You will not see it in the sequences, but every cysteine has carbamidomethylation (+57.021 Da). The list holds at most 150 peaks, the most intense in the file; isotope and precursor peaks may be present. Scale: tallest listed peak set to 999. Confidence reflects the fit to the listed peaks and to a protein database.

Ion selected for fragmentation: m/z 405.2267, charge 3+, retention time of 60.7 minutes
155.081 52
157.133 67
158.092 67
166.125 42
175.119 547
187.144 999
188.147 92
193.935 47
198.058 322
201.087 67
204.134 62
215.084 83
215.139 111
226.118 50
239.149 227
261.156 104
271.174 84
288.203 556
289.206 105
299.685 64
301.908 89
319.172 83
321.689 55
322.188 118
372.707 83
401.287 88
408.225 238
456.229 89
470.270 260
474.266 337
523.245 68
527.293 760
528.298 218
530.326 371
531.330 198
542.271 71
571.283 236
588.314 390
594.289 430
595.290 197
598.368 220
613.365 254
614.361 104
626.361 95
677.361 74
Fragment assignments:
y1 +R	175.119
y2 +L	288.203
y4 +GE	474.266
y5 +N	588.314
y7^2 +GV	372.707
b4	470.270
b5 +G	527.293
b6 +V	626.361
y1-NH3	158.092
y2-NH3	271.174
y5-NH3	571.283
b2-NH3	239.149
a6	598.368
y2 M+1	289.206
b5 M+1	528.298
Best match: VRVDGVNGELR, 0.99
Theoretical neutral mass: 1212.6575 Da | Error: +0.6 ppm | Matched intensity: 47% | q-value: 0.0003 | Observed mass: 1212.658 Da | Order not shown by the fragments: V1-D4, G8-E9

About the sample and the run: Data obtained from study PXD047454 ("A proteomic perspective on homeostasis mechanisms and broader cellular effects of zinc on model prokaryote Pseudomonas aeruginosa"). The material is from Pseudomonas aeruginosa PAO1. Conditions of this sample: material: cells; medium: M9 minimal medium; time: 16 h (mid-log phase). The digest was prepared with trypsin. The spectra were recorded on Q Exactive.